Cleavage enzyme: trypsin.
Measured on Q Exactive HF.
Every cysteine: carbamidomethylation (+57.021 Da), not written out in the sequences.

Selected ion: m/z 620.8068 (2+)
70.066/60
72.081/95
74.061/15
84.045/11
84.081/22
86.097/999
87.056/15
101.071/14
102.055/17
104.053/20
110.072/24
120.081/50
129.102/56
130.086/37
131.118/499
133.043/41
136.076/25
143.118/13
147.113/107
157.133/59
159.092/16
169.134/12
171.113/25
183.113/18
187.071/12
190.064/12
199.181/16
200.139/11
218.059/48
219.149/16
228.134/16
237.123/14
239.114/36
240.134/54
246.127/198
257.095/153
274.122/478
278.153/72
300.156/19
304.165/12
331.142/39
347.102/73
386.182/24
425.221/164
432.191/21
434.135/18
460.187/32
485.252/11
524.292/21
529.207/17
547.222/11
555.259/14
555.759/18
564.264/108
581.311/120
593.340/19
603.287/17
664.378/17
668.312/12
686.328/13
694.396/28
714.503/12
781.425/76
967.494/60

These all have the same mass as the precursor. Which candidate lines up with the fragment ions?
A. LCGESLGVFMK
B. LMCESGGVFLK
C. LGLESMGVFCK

It's A: LCGESLGVFMK. Matches among the b and y ions: 13 for A, 2 for B and 3 for C.

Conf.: high
Fragment matches:
immonium L/I: 86.10
b2: 274.12
a2: 246.13
y3: 425.22
y5: 581.31
y10++: 564.26
y1: 147.11
immonium V: 72.08
y7: 781.43
CGE internal: 347.10
y2: 278.15
y9: 967.49
y1-H2O: 129.10
immonium F: 120.08
CG internal: 218.06
immonium C(cam): 133.04
b3: 331.14
y1-NH3: 130.09
b4: 460.19
y6: 694.40
LG internal: 171.11
immonium K-NH3: 84.08
y4: 524.29
a4: 432.19
immonium M: 104.05
CGES internal: 434.14
y10-H2O++ 13C: 555.76
b5-H2O: 529.21
immonium E: 102.06
y10-H2O++: 555.26
LG-CO internal: 143.12
CG-CO internal: 190.06
GVF internal: 304.17
GE internal: 187.07
immonium E-H2O: 84.05
b5: 547.22